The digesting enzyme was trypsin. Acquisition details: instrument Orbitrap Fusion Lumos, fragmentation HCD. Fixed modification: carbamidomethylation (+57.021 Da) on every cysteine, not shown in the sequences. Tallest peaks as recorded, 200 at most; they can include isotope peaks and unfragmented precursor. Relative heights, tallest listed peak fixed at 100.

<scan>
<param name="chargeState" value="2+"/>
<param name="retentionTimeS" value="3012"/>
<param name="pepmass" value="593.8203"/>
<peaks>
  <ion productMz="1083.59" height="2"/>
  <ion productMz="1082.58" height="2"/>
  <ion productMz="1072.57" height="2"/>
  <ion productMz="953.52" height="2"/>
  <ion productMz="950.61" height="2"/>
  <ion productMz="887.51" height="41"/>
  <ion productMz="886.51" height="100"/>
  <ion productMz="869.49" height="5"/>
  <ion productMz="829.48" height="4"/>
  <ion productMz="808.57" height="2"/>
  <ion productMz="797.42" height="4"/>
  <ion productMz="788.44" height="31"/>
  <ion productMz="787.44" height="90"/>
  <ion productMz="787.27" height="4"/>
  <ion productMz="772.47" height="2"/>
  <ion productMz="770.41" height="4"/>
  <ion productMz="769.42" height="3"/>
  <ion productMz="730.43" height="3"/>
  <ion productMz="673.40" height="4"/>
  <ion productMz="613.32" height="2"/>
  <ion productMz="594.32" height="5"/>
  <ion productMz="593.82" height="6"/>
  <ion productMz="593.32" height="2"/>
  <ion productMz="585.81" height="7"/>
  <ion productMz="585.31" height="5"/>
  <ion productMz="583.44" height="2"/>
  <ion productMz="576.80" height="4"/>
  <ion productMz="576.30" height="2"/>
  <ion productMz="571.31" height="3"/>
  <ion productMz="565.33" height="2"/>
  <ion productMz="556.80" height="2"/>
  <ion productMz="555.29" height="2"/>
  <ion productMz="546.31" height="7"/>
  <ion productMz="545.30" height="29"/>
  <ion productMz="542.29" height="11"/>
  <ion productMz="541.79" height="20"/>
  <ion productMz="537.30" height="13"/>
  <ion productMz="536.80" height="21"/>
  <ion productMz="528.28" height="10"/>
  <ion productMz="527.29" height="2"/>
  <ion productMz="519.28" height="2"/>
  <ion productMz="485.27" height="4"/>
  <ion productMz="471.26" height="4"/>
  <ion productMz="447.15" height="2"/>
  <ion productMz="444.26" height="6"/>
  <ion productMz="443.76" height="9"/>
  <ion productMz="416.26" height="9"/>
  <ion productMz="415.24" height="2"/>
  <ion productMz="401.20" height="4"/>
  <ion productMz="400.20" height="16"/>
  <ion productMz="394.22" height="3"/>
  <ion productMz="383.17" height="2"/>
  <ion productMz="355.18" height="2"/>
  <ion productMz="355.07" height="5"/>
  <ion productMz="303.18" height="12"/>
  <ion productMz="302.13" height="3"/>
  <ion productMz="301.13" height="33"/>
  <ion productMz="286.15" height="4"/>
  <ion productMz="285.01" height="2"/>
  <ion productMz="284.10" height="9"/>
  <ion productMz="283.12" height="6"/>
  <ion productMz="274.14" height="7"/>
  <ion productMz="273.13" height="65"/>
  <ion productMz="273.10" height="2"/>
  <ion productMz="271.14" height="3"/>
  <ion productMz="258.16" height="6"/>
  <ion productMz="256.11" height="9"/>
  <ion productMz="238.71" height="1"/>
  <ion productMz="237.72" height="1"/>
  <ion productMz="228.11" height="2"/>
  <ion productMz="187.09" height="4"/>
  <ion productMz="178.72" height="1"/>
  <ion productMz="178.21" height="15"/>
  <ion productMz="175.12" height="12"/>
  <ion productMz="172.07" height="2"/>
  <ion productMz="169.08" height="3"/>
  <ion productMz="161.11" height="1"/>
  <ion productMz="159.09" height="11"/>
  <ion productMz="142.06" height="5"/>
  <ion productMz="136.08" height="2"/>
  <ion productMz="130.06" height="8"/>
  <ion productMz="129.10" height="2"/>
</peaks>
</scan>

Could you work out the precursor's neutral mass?
Multiplying (m/z − 1.00728) by 2 gives a neutral mass of 1185.626 Da.

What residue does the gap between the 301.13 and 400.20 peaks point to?
Gap 99.07: valine (V), residue mass 99.07.

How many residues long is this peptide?
8 amino acid residues.

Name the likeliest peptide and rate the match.
- NWVK[GG]ELQR, firm, 99%

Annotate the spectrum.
{"159.09": "imm. W", "175.12": "y(1)", "273.13": "a(2)", "274.14": "a(2) M+1", "283.12": "b(2)-H2O", "284.10": "b(2)-NH3", "286.15": "y(2)-NH3", "301.13": "b(2)", "302.13": "b(2) M+1", "303.18": "y(2)", "383.17": "b(3)-NH3", "394.22": "y(5) 2+", "400.20": "b(3)", "401.20": "b(3) M+1", "416.26": "y(3)", "443.76": "y(6) 2+", "444.26": "y(6) 2+ M+1", "527.29": "y(4)-H2O", "536.80": "y(7) 2+", "537.30": "y(7) 2+ M+1", "545.30": "y(4)", "546.31": "y(4) M+1", "593.82": "precursor 2+", "594.32": "precursor 2+ M+1", "769.42": "y(5)-H2O", "770.41": "y(5)-NH3", "787.44": "y(5)", "788.44": "y(5) M+1", "869.49": "y(6)-NH3", "886.51": "y(6)", "887.51": "y(6) M+1"}